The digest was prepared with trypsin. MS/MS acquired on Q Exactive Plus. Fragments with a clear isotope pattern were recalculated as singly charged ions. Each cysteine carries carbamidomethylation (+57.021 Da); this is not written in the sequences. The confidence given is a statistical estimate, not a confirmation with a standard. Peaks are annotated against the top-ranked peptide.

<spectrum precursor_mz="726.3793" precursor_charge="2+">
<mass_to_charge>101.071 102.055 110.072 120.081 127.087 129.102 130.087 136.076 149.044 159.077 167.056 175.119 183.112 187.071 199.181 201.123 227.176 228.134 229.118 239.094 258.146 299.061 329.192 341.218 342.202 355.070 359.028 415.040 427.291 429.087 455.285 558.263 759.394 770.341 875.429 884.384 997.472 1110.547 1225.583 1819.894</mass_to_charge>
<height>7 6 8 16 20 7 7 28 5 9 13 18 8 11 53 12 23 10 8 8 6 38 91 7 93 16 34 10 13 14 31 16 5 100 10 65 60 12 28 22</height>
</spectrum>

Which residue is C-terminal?
Arginine, written R.

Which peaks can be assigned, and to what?
y1 175.12, a2 199.18, internal ID-CO 201.12, b2 227.18, internal LN 228.13, internal ID 229.12, y3 329.19, internal ILN 341.22, b3 342.20, a4 427.29, b4 455.29, y5 558.26, y7 770.34, y8 884.38, y9 997.47, y10 1110.55, y11 1225.58

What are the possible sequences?
LIDILNPDNDPGR
Conf.: very strong, 99%